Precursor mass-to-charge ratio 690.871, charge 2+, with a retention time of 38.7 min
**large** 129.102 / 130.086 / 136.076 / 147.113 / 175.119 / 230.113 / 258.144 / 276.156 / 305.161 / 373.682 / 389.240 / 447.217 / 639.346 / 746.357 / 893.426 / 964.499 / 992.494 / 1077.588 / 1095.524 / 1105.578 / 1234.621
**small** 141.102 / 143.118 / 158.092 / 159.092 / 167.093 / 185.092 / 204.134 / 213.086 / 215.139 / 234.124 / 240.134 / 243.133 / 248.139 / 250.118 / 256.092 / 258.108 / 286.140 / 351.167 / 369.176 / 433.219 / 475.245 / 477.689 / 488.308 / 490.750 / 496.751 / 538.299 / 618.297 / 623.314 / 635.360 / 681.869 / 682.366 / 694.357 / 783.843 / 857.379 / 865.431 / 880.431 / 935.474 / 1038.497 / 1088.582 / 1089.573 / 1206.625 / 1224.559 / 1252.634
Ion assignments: 147.113 y1 | 276.156 y2 | 389.240 y3 | 488.308 y4 | 618.297 b5 | 746.357 b6 | 373.682 b6(2+) | 893.426 b7 | 447.217 b7(2+) | 992.494 b8 | 496.751 b8(2+) | 1105.578 b9 | 1234.621 b10 | 129.102 y1-H2O | 130.086 y1-NH3 | 258.144 y2-H2O | 1088.582 y9-NH3 | 248.139 a2 | 865.431 a7 | 964.499 a8 | 1077.588 a9 | 1206.625 a10 | 215.139 internal LE-CO | 230.113 internal EQ-CO | 243.133 internal LE | 258.108 internal EQ
Top candidate: [Carbamidomethyl]-AFRGEQFVLEK, 35%; or AFRGE[Carbamidomethyl]QFVLEK, 20%
These differ only in where the modification sits.
Observed mass: 1379.727 Da

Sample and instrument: Material from Homo sapiens was analysed. Lens regions homogenized and split into water-soluble, urea-soluble and urea-insoluble fractions; reduced, alkylated, trypsin-digested, STAGE-tip cleaned; nanoLC C18 90-min gradient, Q Exactive Plus, data-dependent HCD MS/MS. Conditions of this sample: material: lens fiber cells; extract: urea-insoluble fraction; lens region: inner nucleus. The digest was prepared with trypsin. Fragmented by HCD.